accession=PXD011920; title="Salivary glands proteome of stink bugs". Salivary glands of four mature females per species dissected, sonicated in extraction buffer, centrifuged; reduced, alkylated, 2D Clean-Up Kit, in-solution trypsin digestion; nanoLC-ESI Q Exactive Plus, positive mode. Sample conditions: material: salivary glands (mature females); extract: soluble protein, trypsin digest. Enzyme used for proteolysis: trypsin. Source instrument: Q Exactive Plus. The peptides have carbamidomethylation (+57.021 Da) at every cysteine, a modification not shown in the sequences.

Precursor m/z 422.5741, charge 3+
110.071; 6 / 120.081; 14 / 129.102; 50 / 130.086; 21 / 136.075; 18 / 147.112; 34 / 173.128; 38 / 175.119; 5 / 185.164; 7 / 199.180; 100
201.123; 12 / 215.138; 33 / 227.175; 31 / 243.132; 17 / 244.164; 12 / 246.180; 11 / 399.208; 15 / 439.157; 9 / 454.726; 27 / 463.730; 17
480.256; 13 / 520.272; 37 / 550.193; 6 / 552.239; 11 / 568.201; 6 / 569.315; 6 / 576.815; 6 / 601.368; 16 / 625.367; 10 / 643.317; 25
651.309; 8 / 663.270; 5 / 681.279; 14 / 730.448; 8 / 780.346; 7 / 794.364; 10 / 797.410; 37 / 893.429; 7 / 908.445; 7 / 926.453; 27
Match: LLLEGDHEIVK 0.99
PTMs: none
Monoisotopic mass: 1264.7027 Da
Precursor error: -1.8 ppm
Intensity explained: 66%
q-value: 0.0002
Residues the ladder does not order: G5-D6, H7-I9
Peak assignments:
110.071; 6 (Imm-H) / 120.081; 14 (?) / 129.102; 50 (y1-H2O) / 130.086; 21 (y1-NH3) / 136.075; 18 (?) / 147.112; 34 (y1) / 173.128; 38 (?) / 175.119; 5 (?) / 185.164; 7 (?) / 199.180; 100 (a2)
201.123; 12 (?) / 215.138; 33 (internal LE-CO) / 227.175; 31 (b2) / 243.132; 17 (internal LE) / 244.164; 12 (?) / 246.180; 11 (y2) / 399.208; 15 (y7++) / 439.157; 9 (internal EGDH) / 454.726; 27 (y8-H2O++) / 463.730; 17 (y8++)
480.256; 13 (?) / 520.272; 37 (y9++) / 550.193; 6 (?) / 552.239; 11 (?) / 568.201; 6 (?) / 569.315; 6 (?) / 576.815; 6 (y10++) / 601.368; 16 (?) / 625.367; 10 (y5) / 643.317; 25 (?)
651.309; 8 (?) / 663.270; 5 (?) / 681.279; 14 (?) / 730.448; 8 (?) / 780.346; 7 (?) / 794.364; 10 (?) / 797.410; 37 (y7) / 893.429; 7 (?) / 908.445; 7 (y8-H2O) / 926.453; 27 (y8)